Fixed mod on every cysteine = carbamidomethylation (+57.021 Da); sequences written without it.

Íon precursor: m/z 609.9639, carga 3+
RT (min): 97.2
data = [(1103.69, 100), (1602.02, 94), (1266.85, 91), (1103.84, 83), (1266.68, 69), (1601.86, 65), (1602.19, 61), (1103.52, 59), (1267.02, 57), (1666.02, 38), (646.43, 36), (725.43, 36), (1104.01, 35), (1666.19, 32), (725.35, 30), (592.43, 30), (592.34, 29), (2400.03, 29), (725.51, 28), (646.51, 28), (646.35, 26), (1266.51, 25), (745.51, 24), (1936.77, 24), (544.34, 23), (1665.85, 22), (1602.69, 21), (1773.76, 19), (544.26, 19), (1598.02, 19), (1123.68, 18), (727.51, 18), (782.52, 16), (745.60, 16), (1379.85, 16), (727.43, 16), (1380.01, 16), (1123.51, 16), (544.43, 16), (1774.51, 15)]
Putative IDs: {"EGDFLYPNFVEEIQK": 0.90}
Modified residues: none
Elemental formula: C85H122N18O27
Calculated monoisotopic mass: 1826.8727 Da
Matched intensity: 24%
Cleavages seen: 5 of 14
Protein match: Glycosyl transferase 2 family protein (TS59_0846, A0AAE2JT07)
Observed mass: 1826.870 Da
Ion assignments:
y5	646.43
y6	745.51
y9	1103.69
y10	1266.85
y11	1379.85
b6	725.43
y6-H2O	727.51
b5-H2O	544.34

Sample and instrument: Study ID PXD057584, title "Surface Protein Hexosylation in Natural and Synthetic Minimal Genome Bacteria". The study's record names Mycoplasmoides genitalium G37 and Mycoplasma mycoides subsp. capri str. GM12. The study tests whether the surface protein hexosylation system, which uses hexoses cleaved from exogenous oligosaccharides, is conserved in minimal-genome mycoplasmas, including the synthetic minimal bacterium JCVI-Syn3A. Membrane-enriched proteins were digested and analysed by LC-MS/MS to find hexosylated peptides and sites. Sample details: strain: JCVI-Syn3A; material: membrane-enriched cell fraction; genotype: synthetic minimal genome; medium: SP4 medium with 3 mg/mL maltose; time: stationary phase; extract: trypsin/Lys-C digest, C18 cleanup. Digested with trypsin. Acquired on LTQ Orbitrap Velos Pro. Expect fragment mass errors of up to 0.5 m/z.